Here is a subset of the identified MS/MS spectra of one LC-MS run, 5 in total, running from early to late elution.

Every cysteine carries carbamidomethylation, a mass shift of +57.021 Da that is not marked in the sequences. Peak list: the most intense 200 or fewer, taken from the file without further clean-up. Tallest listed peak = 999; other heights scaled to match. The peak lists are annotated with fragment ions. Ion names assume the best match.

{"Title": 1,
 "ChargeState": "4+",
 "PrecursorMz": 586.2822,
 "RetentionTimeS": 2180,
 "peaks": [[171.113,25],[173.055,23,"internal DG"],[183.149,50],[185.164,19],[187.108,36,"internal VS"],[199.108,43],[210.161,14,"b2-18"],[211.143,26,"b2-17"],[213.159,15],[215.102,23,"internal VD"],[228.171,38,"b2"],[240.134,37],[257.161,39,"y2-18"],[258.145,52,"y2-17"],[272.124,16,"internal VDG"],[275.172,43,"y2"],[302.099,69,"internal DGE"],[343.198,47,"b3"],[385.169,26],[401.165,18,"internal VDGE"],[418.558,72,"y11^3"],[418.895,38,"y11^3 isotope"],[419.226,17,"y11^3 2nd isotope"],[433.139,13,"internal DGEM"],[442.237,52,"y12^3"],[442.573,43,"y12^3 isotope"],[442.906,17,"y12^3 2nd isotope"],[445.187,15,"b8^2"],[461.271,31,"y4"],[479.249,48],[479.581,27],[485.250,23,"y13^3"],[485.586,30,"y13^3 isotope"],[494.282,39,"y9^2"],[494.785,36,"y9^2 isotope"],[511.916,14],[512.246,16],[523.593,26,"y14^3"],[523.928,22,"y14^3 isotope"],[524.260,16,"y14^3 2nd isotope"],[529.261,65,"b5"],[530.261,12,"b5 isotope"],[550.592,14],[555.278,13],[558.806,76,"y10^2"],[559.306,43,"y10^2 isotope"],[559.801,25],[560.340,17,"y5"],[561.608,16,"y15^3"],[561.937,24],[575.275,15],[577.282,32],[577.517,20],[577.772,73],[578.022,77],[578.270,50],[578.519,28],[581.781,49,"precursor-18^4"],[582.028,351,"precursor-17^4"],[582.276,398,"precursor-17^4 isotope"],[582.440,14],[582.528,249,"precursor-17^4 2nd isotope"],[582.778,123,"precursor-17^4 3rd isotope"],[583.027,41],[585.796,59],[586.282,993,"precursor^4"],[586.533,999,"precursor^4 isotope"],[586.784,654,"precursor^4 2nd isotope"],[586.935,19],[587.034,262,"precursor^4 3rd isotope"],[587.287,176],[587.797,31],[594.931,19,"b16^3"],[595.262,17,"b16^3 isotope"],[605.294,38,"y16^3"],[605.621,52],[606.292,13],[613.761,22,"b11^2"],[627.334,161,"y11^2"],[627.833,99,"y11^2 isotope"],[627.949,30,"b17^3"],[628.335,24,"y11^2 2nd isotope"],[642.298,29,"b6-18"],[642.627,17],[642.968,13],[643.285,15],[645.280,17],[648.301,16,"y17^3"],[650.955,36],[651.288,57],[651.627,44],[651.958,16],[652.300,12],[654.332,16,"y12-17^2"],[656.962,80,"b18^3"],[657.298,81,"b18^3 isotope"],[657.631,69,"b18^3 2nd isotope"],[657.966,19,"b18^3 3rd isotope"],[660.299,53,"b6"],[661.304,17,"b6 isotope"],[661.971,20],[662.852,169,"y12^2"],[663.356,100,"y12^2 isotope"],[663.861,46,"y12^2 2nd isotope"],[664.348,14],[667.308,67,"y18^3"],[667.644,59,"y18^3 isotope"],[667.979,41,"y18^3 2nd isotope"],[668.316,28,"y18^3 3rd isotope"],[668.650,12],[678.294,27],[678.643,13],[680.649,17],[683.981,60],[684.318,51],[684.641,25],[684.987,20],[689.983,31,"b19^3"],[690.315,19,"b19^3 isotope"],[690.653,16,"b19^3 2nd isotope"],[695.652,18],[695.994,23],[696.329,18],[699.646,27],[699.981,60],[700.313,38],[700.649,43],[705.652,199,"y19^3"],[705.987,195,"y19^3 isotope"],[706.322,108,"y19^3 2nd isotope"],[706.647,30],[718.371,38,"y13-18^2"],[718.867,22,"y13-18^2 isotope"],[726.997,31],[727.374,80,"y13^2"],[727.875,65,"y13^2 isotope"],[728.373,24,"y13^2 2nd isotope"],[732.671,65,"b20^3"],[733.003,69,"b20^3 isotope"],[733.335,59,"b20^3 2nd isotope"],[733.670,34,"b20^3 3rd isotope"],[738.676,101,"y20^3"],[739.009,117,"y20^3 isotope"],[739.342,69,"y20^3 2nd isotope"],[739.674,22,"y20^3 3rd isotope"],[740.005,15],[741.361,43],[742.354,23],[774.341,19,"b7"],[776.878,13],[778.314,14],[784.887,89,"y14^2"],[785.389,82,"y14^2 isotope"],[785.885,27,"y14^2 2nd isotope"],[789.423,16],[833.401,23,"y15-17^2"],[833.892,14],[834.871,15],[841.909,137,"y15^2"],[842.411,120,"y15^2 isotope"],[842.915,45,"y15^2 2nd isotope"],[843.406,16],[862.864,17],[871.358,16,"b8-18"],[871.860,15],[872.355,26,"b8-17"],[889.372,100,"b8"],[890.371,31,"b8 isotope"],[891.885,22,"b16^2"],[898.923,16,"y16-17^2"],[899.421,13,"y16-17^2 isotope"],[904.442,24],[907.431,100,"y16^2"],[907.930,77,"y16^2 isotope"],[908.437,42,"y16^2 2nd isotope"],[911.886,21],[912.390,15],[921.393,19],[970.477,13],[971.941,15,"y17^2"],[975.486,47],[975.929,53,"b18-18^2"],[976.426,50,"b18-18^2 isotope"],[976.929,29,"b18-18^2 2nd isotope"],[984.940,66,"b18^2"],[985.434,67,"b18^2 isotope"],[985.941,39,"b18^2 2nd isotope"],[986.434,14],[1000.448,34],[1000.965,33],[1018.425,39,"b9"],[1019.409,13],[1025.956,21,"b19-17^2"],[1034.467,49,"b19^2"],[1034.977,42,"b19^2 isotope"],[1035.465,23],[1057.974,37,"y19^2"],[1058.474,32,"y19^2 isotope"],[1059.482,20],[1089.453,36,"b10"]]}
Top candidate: KVDGEMNDEAHEDRGVVSVQK
Est. probability: 0.99
Close rivals: none
Backbone bonds with an ion: 17 of 20
Protein: Basement membrane-specific heparan sulfate proteoglycan core protein (WBGene00099475, A0A8R1YA67)

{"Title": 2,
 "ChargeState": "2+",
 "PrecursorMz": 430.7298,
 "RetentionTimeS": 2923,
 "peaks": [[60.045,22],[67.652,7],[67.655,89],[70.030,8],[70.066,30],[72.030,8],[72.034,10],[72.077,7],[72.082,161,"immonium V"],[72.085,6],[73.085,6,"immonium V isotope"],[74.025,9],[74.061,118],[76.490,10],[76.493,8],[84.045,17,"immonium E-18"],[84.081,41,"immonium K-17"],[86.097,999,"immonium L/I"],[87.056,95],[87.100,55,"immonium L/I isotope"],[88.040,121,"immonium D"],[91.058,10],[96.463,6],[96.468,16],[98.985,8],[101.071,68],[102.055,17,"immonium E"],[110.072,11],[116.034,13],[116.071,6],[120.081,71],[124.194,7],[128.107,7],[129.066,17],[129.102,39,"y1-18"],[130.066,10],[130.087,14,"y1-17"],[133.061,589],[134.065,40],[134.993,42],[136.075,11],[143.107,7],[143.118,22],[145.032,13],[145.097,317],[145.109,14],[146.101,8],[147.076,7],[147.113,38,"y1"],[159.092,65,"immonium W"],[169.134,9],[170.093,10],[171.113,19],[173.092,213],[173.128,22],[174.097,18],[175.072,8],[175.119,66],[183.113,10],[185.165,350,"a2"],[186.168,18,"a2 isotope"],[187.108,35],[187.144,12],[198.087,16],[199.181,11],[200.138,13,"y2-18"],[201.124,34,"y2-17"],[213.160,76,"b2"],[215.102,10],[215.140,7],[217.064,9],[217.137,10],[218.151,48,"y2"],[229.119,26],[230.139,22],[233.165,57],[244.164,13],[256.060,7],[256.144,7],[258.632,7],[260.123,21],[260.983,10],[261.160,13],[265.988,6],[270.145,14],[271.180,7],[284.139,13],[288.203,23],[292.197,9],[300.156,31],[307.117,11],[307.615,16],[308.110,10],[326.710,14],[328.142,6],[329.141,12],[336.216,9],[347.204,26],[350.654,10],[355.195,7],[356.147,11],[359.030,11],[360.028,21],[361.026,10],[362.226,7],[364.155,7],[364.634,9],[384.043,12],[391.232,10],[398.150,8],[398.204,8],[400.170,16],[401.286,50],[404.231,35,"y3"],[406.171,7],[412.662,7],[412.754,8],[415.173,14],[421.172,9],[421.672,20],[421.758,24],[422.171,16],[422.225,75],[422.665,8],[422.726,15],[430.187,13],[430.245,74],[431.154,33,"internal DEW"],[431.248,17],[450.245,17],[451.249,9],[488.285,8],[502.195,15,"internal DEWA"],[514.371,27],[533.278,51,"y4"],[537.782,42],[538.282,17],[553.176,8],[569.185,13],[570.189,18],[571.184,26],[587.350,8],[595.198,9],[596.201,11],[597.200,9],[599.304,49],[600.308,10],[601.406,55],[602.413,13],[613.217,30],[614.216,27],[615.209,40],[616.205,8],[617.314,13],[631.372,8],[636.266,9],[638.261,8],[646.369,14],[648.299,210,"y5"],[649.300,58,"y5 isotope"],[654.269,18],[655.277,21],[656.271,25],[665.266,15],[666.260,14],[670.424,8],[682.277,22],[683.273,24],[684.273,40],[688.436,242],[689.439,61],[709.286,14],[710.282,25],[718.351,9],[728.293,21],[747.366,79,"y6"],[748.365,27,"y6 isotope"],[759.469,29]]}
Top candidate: LVDEWAK
Est. probability: 0.99
Close rivals: none
Backbone bonds with an ion: 6 of 6
Protein: Rpn-12 (WBGene00111956, A0A2A6CW93)
Probably co-isolated: TASSIILR (2+), giving b2 173.092, y1 175.119, b3 260.123, y2 288.203, y3 401.286, y4 514.371, y5 601.406, y6 688.436, y7 759.469

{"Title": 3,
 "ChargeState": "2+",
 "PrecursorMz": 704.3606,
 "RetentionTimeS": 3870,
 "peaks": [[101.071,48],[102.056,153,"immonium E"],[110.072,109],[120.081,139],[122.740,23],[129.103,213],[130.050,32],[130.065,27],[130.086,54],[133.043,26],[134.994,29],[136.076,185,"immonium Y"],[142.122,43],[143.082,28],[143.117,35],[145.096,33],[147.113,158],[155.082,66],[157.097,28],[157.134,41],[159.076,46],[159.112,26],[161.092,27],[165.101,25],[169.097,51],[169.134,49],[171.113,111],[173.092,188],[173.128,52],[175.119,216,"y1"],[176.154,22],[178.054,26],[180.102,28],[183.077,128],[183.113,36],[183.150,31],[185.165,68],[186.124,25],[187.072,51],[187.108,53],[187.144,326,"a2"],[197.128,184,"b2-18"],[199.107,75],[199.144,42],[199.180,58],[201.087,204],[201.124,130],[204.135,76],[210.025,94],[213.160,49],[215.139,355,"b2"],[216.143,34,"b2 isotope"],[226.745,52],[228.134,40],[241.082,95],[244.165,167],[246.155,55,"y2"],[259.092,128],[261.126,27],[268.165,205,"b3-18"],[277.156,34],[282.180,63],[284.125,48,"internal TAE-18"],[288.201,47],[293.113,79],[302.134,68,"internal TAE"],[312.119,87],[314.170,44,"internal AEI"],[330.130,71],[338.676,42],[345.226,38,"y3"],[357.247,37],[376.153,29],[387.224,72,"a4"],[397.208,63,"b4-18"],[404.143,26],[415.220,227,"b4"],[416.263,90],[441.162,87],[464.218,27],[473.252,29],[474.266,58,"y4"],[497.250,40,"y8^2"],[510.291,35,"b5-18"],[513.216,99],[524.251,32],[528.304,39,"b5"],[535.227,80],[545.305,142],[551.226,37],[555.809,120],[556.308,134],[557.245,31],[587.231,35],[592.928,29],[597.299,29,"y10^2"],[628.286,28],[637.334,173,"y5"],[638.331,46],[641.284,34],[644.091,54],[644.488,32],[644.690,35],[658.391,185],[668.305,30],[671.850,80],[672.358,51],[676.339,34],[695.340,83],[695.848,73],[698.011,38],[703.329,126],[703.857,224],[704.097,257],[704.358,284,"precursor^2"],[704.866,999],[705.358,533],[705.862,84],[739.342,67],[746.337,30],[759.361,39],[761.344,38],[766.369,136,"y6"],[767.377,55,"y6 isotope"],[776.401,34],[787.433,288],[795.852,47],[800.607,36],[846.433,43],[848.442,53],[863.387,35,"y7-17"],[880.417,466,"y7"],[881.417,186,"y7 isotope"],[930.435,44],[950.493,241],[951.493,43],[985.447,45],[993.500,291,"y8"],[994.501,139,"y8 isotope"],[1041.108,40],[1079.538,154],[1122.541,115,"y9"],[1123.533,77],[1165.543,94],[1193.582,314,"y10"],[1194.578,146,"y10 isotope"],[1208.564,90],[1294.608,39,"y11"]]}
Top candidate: LTAEINEYEVAR
Est. probability: 0.99
Close rivals: none
Backbone bonds with an ion: 11 of 11
Protein: 5-oxoprolinase (WBGene00305216, A0A8R1V6R3)

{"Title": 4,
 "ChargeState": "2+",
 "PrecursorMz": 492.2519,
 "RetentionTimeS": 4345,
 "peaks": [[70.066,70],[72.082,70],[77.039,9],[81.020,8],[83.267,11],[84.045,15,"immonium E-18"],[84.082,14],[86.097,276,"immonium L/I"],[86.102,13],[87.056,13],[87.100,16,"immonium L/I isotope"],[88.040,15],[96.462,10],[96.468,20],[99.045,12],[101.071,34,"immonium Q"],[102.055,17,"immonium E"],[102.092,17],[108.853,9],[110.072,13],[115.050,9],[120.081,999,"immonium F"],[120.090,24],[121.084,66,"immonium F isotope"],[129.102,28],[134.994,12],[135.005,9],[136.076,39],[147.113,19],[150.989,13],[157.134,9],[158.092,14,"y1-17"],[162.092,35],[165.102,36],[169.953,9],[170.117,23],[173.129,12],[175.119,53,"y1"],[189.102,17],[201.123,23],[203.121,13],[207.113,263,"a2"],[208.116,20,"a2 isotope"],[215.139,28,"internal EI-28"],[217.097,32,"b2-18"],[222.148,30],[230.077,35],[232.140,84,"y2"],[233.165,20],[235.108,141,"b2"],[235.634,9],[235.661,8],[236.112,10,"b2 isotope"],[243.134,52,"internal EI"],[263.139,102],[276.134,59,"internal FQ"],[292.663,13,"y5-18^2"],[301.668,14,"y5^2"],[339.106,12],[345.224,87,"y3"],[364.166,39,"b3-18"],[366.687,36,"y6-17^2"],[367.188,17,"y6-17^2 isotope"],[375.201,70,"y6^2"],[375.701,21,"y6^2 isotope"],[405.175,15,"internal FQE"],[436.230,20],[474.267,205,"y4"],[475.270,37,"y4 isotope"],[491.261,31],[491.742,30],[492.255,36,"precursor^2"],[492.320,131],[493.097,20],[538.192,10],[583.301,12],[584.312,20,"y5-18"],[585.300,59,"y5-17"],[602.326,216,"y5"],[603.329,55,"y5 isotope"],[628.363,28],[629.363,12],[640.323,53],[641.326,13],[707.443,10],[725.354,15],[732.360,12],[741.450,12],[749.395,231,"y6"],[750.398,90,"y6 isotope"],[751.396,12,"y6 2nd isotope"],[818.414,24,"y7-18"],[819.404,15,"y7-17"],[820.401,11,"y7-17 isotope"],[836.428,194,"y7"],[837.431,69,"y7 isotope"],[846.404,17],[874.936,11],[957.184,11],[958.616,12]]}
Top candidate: FSFQEIGR
Est. probability: 0.99
Close rivals: none
Backbone bonds with an ion: 7 of 7
Protein: Pat-4 (WBGene00091821, A0A454Y3J9)

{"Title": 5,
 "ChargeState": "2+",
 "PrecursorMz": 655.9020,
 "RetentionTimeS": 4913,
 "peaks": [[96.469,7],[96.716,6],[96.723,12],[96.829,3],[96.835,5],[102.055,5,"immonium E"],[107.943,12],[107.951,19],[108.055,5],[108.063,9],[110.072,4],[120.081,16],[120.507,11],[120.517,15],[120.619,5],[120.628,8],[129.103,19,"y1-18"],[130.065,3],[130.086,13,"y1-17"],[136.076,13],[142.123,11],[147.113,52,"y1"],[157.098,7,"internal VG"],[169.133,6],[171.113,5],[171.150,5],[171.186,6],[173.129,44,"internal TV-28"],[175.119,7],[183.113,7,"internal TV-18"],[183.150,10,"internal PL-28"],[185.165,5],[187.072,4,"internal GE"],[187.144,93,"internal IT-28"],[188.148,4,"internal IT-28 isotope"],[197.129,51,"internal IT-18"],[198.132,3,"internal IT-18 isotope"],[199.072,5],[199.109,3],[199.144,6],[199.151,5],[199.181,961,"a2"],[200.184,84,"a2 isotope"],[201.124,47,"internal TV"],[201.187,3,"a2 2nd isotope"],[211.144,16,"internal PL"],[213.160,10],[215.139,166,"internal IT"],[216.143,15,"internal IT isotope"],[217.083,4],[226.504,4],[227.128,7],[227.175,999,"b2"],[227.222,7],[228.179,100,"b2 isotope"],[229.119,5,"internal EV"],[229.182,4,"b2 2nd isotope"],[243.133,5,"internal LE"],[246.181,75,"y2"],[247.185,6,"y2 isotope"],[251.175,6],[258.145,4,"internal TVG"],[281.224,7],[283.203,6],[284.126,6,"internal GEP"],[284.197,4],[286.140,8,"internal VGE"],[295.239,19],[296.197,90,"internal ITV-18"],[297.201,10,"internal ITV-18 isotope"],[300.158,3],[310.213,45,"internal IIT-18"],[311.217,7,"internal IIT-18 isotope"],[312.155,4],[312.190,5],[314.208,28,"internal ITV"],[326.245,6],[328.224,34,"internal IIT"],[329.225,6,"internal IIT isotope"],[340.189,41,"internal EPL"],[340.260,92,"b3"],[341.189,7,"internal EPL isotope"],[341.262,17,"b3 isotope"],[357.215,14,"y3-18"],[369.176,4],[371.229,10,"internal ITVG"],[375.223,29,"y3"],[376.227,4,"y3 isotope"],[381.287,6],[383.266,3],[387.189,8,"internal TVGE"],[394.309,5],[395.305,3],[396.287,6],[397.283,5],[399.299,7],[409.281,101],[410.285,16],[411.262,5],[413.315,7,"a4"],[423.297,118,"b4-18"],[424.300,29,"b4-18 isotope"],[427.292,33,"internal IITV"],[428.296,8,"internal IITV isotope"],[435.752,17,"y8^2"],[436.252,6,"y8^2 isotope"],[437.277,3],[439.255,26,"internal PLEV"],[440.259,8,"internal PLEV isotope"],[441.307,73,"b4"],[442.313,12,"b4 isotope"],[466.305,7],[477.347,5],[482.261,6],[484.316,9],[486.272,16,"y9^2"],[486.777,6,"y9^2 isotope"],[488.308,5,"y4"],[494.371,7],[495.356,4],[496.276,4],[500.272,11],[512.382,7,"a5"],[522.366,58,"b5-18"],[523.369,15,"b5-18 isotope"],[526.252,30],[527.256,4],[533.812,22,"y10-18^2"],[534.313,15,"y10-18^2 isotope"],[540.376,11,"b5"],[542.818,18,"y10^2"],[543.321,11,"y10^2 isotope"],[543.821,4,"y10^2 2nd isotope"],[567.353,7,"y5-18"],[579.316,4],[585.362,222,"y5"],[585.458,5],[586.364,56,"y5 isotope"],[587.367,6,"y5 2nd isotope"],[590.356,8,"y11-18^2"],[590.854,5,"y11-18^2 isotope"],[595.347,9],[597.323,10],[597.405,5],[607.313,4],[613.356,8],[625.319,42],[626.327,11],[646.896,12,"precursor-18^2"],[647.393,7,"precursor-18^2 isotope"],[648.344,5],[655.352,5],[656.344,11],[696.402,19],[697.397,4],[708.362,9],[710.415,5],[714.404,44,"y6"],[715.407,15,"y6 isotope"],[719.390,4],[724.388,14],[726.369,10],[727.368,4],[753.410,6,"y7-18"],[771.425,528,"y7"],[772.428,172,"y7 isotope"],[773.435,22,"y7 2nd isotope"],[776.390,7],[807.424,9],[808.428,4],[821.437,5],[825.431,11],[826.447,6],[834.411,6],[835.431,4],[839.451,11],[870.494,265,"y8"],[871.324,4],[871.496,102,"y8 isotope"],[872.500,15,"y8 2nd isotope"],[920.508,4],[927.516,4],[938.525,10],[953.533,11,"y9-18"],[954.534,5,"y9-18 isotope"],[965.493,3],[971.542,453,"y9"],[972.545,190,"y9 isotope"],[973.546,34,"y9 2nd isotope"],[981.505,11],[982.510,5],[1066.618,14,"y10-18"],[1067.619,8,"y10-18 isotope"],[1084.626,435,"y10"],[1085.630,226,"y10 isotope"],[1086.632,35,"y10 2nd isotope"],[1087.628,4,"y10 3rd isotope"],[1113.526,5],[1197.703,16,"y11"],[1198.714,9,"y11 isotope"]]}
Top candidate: IIITVGEPLEVK
Est. probability: 0.99
Close rivals: none
Backbone bonds with an ion: 11 of 11
Protein: Basement membrane-specific heparan sulfate proteoglycan core protein (WBGene00099475, A0A8R1YA67)

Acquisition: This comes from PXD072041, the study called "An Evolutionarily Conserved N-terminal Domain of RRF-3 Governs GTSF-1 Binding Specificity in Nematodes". Species listed for the study: Caenorhabditis briggsae and Pristionchus pacificus. Conditions of this sample: material: whole animals (gravid adults); genotype: wild type; treatment: IgG control (rabbit IgG); time: adult; extract: immunoprecipitation. The protein sample was treated with trypsin for digestion. Instrument and fragmentation method: Q Exactive Plus, HCD.